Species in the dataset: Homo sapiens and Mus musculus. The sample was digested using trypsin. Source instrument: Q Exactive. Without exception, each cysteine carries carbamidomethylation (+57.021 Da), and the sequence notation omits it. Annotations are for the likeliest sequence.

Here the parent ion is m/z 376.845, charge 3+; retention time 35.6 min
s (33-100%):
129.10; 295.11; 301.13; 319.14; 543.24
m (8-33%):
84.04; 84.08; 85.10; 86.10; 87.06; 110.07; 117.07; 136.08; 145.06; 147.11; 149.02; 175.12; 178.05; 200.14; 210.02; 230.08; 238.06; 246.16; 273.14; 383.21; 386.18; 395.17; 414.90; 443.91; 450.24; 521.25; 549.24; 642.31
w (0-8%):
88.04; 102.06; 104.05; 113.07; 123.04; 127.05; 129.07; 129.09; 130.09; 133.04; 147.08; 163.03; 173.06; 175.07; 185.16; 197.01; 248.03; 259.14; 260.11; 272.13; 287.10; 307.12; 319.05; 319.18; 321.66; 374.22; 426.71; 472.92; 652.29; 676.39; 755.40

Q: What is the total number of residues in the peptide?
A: 10 residues in total.

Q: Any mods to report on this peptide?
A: No, nothing to report.

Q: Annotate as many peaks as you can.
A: y1 at 175.12; y2 at 246.16; y3 at 383.21; y4 at 543.24; y4^2 at 272.13; y5 at 642.31; y5^2 at 321.66; y9^2 at 521.25; b2 at 145.06; y7-NH3^2 at 426.71; b2-H2O at 127.05; a2 at 117.07; int(GDN) at 287.10; imm(L/I) at 86.10; imm(N) at 87.06; imm(D) at 88.04; imm(H) at 110.07; imm(C(cam)) at 133.04

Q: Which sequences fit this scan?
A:
1. SGDNLVCHAR (99%)